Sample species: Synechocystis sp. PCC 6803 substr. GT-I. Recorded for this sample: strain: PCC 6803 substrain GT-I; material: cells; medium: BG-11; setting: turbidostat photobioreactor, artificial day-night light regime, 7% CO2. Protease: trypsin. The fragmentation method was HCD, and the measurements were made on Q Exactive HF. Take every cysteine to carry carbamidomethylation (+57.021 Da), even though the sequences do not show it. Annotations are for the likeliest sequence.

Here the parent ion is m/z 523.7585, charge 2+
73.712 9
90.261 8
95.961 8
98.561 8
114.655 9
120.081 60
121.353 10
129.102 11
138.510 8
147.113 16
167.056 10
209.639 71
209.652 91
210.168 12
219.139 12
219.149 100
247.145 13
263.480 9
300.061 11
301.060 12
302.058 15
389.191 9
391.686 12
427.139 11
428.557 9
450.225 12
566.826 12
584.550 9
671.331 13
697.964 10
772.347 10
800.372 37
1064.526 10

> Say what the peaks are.
147.113 is y1 +K, 671.331 is y5, 800.372 is y6 +E, 450.225 is y7^2 +V, 247.145 is b2 +FV, 772.347 is b6, 129.102 is y1-H2O, 391.686 is y6-H2O^2, 219.149 is a2, 427.139 is internal-EHC, 120.081 is F immonium

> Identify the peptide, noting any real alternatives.
FVEHCVQK
P(correct): 0.99
Could also be: -

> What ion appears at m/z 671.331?
Ion y5 is the peak at m/z 671.331: the last 5 residues (HCVQK), charge 1+.